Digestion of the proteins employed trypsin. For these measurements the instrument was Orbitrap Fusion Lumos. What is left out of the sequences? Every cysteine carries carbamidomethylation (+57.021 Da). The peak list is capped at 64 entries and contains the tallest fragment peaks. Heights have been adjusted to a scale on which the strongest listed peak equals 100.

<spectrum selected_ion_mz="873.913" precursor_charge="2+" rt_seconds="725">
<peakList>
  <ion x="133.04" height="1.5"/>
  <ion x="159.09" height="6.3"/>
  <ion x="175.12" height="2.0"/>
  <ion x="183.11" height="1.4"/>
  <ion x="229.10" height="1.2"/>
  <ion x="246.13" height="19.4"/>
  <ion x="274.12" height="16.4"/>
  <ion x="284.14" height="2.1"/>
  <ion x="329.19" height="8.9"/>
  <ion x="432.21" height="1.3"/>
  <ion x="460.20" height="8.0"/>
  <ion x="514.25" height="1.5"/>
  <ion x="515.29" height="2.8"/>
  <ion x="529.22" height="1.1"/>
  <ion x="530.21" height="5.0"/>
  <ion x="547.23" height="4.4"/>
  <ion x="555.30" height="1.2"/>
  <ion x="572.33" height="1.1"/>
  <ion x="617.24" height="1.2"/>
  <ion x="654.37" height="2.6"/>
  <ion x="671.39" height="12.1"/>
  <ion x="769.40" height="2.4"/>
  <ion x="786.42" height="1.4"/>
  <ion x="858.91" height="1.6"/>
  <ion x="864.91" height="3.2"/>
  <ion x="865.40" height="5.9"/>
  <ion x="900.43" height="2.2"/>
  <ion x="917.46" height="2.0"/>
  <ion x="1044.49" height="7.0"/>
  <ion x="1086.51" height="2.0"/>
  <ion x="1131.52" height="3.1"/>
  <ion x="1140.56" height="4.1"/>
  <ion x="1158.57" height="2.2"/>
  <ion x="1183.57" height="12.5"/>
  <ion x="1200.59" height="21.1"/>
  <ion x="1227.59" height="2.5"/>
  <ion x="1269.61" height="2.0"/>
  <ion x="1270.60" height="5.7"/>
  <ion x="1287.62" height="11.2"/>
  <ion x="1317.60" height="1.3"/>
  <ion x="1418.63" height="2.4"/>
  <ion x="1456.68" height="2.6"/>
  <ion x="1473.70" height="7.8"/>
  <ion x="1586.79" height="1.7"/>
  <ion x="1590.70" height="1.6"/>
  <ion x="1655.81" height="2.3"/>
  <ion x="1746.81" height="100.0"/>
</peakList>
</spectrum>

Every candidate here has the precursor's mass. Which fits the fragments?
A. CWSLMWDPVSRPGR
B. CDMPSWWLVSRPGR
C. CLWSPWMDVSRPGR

(C)
Matched b and y ions by option: 8 for A, 6 for B and 14 for C.

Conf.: 99%
Fragment assignments: 175.12 = y1, 329.19 = y3, 572.33 = y5, 671.39 = y6, 786.42 = y7, 917.46 = y8, 1200.59 = y10, 1287.62 = y11, 1473.70 = y12, 1586.79 = y13, 274.12 = b2, 460.20 = b3, 547.23 = b4, 1418.63 = b11, 555.30 = y5-NH3, 654.37 = y6-NH3, 769.40 = y7-NH3, 900.43 = y8-NH3, 1086.51 = y9-NH3, 1183.57 = y10-NH3, 1269.61 = y11-H2O, 1270.60 = y11-NH3, 1456.68 = y12-NH3, 529.22 = b4-H2O, 133.04 = a1, 246.13 = a2, 432.21 = a3, 864.91 = precursor-H2O++, 865.40 = precursor-NH3++, 1746.81 = precursor, 284.14 = internal-PW, 530.21 = internal-PWMD, 159.09 = immonium W